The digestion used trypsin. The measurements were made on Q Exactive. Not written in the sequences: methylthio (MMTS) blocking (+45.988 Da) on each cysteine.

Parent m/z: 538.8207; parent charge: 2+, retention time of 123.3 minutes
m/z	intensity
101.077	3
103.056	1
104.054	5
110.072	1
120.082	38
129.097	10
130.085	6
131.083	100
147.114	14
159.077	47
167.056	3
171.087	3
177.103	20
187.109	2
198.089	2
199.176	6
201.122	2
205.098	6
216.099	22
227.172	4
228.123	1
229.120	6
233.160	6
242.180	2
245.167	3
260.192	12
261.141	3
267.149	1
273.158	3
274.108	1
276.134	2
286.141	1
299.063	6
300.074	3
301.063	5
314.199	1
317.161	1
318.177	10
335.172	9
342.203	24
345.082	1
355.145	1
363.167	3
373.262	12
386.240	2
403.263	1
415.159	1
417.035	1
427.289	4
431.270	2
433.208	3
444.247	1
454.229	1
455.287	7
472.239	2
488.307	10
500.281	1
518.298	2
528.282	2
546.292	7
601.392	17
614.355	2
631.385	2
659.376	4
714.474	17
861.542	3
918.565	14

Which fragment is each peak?
147.114: y1 +K, 260.192: y2 +L, 488.307: y4 +DL, 601.392: y5 +L, 714.474: y6 +I, 861.542: y7 +F, 431.270: y7^2+, 918.565: y8 +G, 159.077: b2 +SA, 216.099: b3 +G, 363.167: b4 +F, 130.085: y1-17, 198.089: b3-18, 131.083: a2, 335.172: a4, 177.103: internal-GF-28, 201.122: internal-LD-28, 205.098: internal-GF, 229.120: internal-LD, 276.134: internal-AGF, 342.203: internal-ILD, 455.287: internal-ILDL, 120.082: immonium F

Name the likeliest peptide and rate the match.
* SAGFILDLLK, very high

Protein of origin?
50S ribosomal protein L22, chloroplastic (KY290_018486, A0ABQ7VGF5), residues 88 to 97 (not unique: other genes encoding it, 1).

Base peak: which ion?
m/z 131.083, ion a2, the first 2 residues (SA), charge 1+, minus CO.